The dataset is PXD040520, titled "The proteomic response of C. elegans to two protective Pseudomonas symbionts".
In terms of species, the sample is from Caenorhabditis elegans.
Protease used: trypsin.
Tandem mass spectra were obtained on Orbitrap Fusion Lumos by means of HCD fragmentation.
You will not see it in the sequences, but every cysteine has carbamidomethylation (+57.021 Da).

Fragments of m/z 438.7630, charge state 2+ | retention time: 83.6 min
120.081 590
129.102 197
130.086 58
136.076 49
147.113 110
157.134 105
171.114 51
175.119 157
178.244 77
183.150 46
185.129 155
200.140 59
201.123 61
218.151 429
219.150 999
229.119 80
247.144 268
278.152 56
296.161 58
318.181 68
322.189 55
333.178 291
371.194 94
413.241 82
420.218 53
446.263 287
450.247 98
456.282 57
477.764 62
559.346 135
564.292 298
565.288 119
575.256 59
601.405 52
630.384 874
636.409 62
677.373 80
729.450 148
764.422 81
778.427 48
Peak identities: 147.113 y1, 218.151 y2, 333.178 y3, 446.263 y4, 559.346 y5, 630.384 y6, 729.450 y7, 247.144 b2, 318.181 b3, 129.102 y1-H2O, 130.086 y1-NH3, 200.140 y2-H2O, 201.123 y2-NH3, 219.150 a2, 157.134 internal-AI-CO, 171.114 internal-VA, 185.129 internal-AI, 229.119 internal-ID, 413.241 internal-AIID, 120.081 F immonium
Top candidate: FVAIIDAK
Probability: 99%
Not ruled out: -
Molecular formula: C42H69N9O11
Cleavages seen: 7 of 7
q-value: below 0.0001
Protein match: BIG2 domain-containing protein (npp-12, P91495)
Organism: Caenorhabditis elegans
Order not fixed by the main ion series: none